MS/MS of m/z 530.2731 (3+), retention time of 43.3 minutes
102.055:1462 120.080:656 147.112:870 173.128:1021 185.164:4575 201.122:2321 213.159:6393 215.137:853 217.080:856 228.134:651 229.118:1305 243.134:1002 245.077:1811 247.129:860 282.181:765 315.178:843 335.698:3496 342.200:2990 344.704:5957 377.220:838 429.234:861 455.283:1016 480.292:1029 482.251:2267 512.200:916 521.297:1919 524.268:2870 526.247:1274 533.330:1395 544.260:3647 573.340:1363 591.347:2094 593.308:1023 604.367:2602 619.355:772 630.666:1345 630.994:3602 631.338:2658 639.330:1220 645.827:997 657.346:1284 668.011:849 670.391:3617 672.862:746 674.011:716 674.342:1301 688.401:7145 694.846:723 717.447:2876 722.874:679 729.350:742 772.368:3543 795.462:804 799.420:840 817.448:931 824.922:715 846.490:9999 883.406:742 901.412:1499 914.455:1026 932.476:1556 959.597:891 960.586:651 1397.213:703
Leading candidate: ISVEDIDEPPVFTK (99%)
PTMs: none; Chemical formula: C72H113N15O25; Error: -3.6 ppm; Explained intensity: 48%; Residues whose order the peaks leave open: I1-S2, V3-E4, P10-T13
Fragment ions:
ion	m/z
y1+	147.112
y5+	591.347
y6+	688.401
y6++	344.704
y7+	817.448
y8+	932.476
y12++	694.846
b2+	201.122
b4+	429.234
b5+	544.260
b6+	657.346
b7+	772.368
b8+	901.412
y3-H2O+	377.220
y5-H2O+	573.340
y6-H2O+	670.391
y6-H2O++	335.698
y8-H2O+	914.455
y13-H2O++	729.350
b3-H2O+	282.181
b5-H2O+	526.247
b6-H2O+	639.330
b8-H2O+	883.406
a2+	173.128
prec-H2O+++	524.268
int ED-CO	217.080
int VE	229.118
int ED	245.077
Imm-E	102.055
Imm-F	120.080

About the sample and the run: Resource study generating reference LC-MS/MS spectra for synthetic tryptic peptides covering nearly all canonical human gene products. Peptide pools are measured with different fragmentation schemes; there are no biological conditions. Experimental condition: run type: standard. Which fragmentation method? HCD. Material: synthetic peptides.